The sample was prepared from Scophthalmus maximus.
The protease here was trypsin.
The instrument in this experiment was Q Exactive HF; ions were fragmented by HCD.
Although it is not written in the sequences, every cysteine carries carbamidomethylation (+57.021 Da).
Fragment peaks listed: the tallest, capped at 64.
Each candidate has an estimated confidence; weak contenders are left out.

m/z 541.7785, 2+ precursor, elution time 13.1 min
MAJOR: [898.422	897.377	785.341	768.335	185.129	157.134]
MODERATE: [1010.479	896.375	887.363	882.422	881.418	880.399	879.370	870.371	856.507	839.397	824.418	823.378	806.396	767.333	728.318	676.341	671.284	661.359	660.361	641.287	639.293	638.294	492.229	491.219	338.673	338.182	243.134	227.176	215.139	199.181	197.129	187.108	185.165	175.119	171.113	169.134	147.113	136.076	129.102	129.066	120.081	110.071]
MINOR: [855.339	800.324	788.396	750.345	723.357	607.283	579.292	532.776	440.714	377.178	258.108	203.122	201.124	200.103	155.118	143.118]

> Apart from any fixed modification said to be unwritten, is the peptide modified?
Nope.

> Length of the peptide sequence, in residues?
The peptide is 10 residues long.

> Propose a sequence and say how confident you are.
AIIGSSSEYR 99%

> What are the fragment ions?
175.119 y1; 338.182 y2; 641.287 y5; 728.318 y6; 785.341 y7; 898.422 y8; 185.129 b2; 767.333 y7-H2O; 440.714 y8-H2O 2+; 157.134 a2; 532.776 prec-H2O 2+; 143.118 int(IG-CO); 171.113 int(IG); 199.181 int(II-CO); 227.176 int(II); 136.076 imm Y

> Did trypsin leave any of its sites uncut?
Zero missed sites.

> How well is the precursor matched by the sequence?
The calculated m/z comes out at 541.7775, for an error of +1.9 ppm.